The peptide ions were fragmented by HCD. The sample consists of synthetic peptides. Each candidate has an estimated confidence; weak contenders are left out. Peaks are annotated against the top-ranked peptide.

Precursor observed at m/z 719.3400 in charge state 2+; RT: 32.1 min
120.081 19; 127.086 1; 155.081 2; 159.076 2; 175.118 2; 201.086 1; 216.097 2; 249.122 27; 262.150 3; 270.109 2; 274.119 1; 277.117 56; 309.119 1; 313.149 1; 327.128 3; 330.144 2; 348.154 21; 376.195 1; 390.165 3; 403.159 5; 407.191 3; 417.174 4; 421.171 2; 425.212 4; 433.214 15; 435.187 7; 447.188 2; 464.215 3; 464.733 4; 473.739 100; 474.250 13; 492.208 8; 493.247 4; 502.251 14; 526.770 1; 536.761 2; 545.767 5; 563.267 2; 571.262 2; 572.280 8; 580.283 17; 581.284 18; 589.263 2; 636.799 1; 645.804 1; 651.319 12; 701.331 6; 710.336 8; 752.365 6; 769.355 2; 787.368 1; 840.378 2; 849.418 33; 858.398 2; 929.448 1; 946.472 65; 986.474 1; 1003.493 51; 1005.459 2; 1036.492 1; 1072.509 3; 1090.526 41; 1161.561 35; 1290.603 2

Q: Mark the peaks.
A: 175.118: y1 | 262.150: y2 | 376.195: y3 | 433.214: y4 | 580.283: y5 | 651.319: y6 | 752.365: y7 | 849.418: y8 | 425.212: y8 2+ | 946.472: y9 | 473.739: y9 2+ | 1003.493: y10 | 502.251: y10 2+ | 1090.526: y11 | 545.767: y11 2+ | 1161.561: y12 | 581.284: y12 2+ | 1290.603: y13 | 645.804: y13 2+ | 277.117: b2 | 348.154: b3 | 435.187: b4 | 492.208: b5 | 589.263: b6 | 858.398: b9 | 1005.459: b10 | 929.448: y9-NH3 | 464.733: y9-H2O 2+ | 986.474: y10-NH3 | 493.247: y10-H2O 2+ | 1072.509: y11-H2O | 536.761: y11-H2O 2+ | 572.280: y12-H2O 2+ | 636.799: y13-H2O 2+ | 330.144: b3-H2O | 417.174: b4-H2O | 769.355: b8-H2O | 840.378: b9-H2O | 249.122: a2 | 407.191: a4 | 464.215: a5 | 710.336: p-H2O 2+ | 127.086: int(GP-CO) | 155.081: int(GP) | 159.076: int(AS) | 201.086: int(EA) | 216.097: int(ASG) | 313.149: int(ASGP) | 120.081: imm F

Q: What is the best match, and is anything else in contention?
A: FEASGPPTAFGNSR
ID confidence: secure, 99%
Competing matches: none in contention

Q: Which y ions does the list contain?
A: y1, y2, y3, y4, y5, y6, y7, y8, y9, y10, y11, y12 and y13.

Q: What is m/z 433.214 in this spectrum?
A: The peak at m/z 433.214 is the ion y4, which here means the last 4 residues (GNSR), charge 1+.